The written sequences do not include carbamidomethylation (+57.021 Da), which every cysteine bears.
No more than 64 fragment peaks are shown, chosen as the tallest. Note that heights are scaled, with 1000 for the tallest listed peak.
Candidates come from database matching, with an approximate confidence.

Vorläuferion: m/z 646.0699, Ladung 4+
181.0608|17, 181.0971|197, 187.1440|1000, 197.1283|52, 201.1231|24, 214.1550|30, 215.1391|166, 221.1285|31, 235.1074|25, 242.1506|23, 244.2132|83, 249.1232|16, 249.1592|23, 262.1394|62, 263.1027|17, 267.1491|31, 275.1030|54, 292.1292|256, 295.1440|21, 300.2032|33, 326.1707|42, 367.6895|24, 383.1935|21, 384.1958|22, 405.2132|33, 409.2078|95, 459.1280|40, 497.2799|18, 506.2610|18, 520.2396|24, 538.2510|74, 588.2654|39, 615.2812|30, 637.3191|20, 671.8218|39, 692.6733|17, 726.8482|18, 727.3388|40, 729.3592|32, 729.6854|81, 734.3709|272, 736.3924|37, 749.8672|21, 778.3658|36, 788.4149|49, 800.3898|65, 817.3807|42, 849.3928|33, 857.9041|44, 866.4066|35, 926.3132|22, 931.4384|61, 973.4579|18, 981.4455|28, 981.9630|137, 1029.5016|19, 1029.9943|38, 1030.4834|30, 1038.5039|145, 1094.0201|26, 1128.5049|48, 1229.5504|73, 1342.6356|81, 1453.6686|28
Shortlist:
1. TIYQLTFDTHRDQLDPVEFDK - confident
Modifications: none
Formula: C116H173N29O38
Monoisotopic mass: 2580.2496 Da
Precursor mass error: +0.3 ppm
Bonds covered: 13 of 20
Ions assigned: 187.1440 a2 | 197.1283 b2-H2O | 214.1550 int QL-CO | 215.1391 b2 | 221.1285 int TF-CO | 235.1074 int FD-CO | 242.1506 int QL | 249.1232 int TF | 262.1394 y2 | 263.1027 int FD | 292.1292 int YQ | 326.1707 int LDP | 367.6895 y6 2+ | 405.2132 int IYQ | 409.2078 y3 | 506.2610 b4 | 520.2396 y4-H2O | 538.2510 y4 | 588.2654 int PVEFD | 637.3191 y5 | 692.6733 y17 3+ | 734.3709 y6 | 749.8672 y12 2+ | 800.3898 y13 2+ | 849.3928 y7 | 857.9041 y14 2+ | 931.4384 y15 2+ | 973.4579 y16-NH3 2+ | 981.9630 y16 2+ | 1029.5016 y17-H2O 2+ | 1029.9943 y17-NH3 2+ | 1038.5039 y17 2+ | 1094.0201 y18-NH3 2+

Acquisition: The sample was sourced from Entamoeba histolytica HM-1:IMSS. enzyme=trypsin. Instrument for these spectra: Orbitrap Fusion Lumos.